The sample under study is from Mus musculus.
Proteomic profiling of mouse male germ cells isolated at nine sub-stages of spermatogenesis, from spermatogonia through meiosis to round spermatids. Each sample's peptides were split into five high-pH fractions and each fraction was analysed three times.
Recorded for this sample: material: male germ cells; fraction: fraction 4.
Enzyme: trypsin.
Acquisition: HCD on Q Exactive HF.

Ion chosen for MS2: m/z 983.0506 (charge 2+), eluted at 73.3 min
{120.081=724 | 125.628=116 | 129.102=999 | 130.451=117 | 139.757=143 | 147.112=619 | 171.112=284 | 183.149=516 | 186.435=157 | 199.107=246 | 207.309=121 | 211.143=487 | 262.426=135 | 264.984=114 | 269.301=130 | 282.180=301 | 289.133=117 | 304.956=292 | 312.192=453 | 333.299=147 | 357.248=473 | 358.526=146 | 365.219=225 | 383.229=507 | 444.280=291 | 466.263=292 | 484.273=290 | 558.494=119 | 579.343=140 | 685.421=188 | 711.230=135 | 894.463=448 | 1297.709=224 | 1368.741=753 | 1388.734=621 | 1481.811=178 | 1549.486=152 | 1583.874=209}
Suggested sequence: TPLATIADQQQLQLSPLK
Est. probability: 99%
Other contenders: -
Mods: none; Elemental formula: C87H149N23O28; Monoisotopic mass: 1964.0942 Da; Intensity explained: 63%; Backbone bonds with an ion: 10 of 17; From protein: Ribonucleoside-diphosphate reductase subunit M2 (Rrm2, P11157); Residues: 6-23; Species: Mus musculus
Assigned peaks: 129.102 -> y1-H2O; 147.112 -> y1; 171.112 -> a2; 183.149 -> PL-CO internal; 199.107 -> b2; 211.143 -> PL internal; 282.180 -> PLA internal; 312.192 -> b3; 357.248 -> y3; 365.219 -> b4-H2O; 383.229 -> b4; 444.280 -> y4; 466.263 -> b5-H2O; 484.273 -> b5; 579.343 -> b6-H2O; 685.421 -> y6; 1297.709 -> y11; 1368.741 -> y12